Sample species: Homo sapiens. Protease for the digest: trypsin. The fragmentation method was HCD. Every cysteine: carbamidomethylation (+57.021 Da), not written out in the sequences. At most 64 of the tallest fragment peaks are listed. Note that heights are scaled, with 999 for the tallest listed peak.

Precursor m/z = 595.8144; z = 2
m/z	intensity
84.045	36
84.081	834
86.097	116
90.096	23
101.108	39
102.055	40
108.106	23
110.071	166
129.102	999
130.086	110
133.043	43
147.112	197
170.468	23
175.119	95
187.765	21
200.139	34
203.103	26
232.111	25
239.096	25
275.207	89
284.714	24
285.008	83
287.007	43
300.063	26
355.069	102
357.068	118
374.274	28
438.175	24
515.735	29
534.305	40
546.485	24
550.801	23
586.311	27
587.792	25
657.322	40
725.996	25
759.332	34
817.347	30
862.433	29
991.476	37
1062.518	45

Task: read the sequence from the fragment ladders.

The precursor sits at m/z 595.8144 with charge 2+, so the neutral mass is 1189.614 Da.

y ions in order from the C-terminus, measured from water plus a proton (19.018):
y1 147.112: +128.094 = K
y2 275.207: +128.095 = K
y3 374.274: +99.067 = V
y4 534.305: +160.031 = C(+57.02)
y(n) 862.433: +328.128 = an unassigned stretch
y(n) 991.476: +129.043 = E
y(n) 1062.518: +71.042 = A
Delta mass, final y ion to intact peptide (MH+): 128.10 = K

Reading the b ions from the N-terminus, with a proton (1.007) as the start:
b2 200.139: +199.132 = a mass that would fit A + K
b(n) 657.322: +457.183 = an unassigned stretch
b(n) 817.347: +160.025 = C(+57.02)
MH+ minus water minus the last b ion: 355.26 = an unassigned stretch

Partial sequence: KAE[328.128]CVKK.

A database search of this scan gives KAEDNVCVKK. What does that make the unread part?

DNV weighs 328.138, for the gap of 328.128.
Calculated mass 1189.613 Da; observed 1189.614 Da.

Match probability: 99%
Assigned peaks: [(84.045, "Imm-E-H2O"), (84.081, "Imm-K-NH3"), (101.108, "a1"), (102.055, "Imm-E"), (129.102, "y1-H2O"), (130.086, "y1-NH3"), (133.043, "Imm-C(cam)"), (147.112, "y1"), (200.139, "b2"), (275.207, "y2"), (374.274, "y3"), (534.305, "y4"), (657.322, "b6"), (817.347, "b7"), (862.433, "y7"), (991.476, "y8"), (1062.518, "y9")]